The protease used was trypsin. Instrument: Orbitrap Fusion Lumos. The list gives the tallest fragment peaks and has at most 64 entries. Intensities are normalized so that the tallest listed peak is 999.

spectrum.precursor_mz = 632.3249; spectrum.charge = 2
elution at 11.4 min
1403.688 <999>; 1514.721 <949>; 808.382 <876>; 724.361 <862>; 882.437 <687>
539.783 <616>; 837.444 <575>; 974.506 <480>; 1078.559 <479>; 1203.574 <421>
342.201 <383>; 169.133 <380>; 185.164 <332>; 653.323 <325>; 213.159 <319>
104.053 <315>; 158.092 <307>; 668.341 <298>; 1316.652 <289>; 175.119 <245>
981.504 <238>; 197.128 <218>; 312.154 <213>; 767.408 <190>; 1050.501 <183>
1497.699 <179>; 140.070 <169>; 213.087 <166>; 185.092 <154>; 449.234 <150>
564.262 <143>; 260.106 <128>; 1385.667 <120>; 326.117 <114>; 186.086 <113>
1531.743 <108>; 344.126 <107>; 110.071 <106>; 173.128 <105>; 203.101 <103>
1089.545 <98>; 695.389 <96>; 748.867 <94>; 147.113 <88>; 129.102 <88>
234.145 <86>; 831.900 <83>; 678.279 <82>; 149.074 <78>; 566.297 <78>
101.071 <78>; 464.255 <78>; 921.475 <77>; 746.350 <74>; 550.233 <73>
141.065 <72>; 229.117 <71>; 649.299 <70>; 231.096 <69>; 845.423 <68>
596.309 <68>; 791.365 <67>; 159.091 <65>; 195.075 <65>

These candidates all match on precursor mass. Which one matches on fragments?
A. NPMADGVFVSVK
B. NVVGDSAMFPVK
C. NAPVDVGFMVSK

Option: C; peptide: NAPVDVGFMVSK. b and y ion matches: 1 for A, 1 for B and 12 for C.

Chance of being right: 99%
Identified fragments: 147.113 -> y1, 234.145 -> y2, 464.255 -> y4, 668.341 -> y6, 767.408 -> y7, 882.437 -> y8, 981.504 -> y9, 1078.559 -> y10, 539.783 -> y10^2, 186.086 -> b2, 596.309 -> b6, 653.323 -> b7, 129.102 -> y1-18, 566.297 -> y11-18^2, 158.092 -> a2, 312.154 -> internal PVD, 104.053 -> immonium M